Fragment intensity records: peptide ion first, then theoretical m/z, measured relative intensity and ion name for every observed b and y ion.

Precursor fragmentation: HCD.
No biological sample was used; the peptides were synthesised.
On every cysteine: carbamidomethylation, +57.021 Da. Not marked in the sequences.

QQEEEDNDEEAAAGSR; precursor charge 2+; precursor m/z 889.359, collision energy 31
(175.1190 0.143) <y1>, (257.1244 0.310) <b2>, (262.1510 0.123) <y2>, (319.1725 0.721) <y3>, (386.1670 0.167) <b3>, (390.2096 0.892) <y4>, (461.2467 0.660) <y5>, (532.2838 0.771) <y6>, (661.3264 0.442) <y7>, (790.3690 0.641) <y8>,
(905.3959 0.496) <y9>, (1019.4388 0.792) <y10>, (1134.4658 1.000) <y11>, (1263.5084 0.783) <y12>, (1392.5510 0.579) <y13>, (1521.5935 0.732) <y14>

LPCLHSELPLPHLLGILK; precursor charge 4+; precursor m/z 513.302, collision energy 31
(147.1128 0.230) <y1>, (211.1441 0.176) <b2>, (260.1969 0.066) <y2>, (397.2683 0.074) <y7^2>, (419.1998 0.211) <b7^2>, (430.3024 0.063) <y4>, (445.7947 0.423) <y8^2>, (465.5798 0.068) <b12^3>, (524.2682 0.164) <b9^2>, (543.3865 0.145) <y5>,
(550.8632 0.139) <y10^2>, (560.6784 0.242) <y15^3>, (607.4052 0.090) <y11^2>, (614.0220 0.184) <y16^3>, (646.3729 1.000) <y17^3>, (656.4705 0.132) <y6>, (697.8661 0.064) <b12^2>, (715.4425 0.084) <y13^2>, (783.9719 0.102) <y14^2>, (793.5294 0.072) <y7>,
(837.3923 0.201) <b7>, (839.4609 0.226) <b15^2>, (890.5822 0.394) <y8>, (1047.5292 0.114) <b9>

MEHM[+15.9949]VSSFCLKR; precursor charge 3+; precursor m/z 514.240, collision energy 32
(175.1190 0.618) <y1>, (208.6526 0.025) <y3^2>, (261.0904 0.149) <b2>, (273.0960 0.027) <b4^2>, (288.6679 0.217) <y4^2>, (303.2139 0.246) <y2>, (322.6302 0.049) <b5^2>, (362.2021 0.249) <y5^2>, (366.1462 0.074) <b6^2>, (398.1493 0.288) <b3>,
(405.7182 0.134) <y6^2>, (416.2980 0.535) <y3>, (449.2342 0.327) <y7^2>, (498.7684 0.260) <y8^2>, (545.1847 0.156) <b4>, (572.2861 0.237) <y9^2>, (576.3286 1.000) <y4>, (640.8156 0.382) <y10^2>, (644.2531 0.158) <b5>, (705.3369 0.320) <y11^2>,
(723.3970 0.350) <y5>, (731.2851 0.045) <b6>, (810.4291 0.328) <y6>, (818.3171 0.072) <b7>, (897.4611 0.390) <y7>, (965.3856 0.028) <b8>, (996.5295 0.186) <y8>, (1143.5649 0.026) <y9>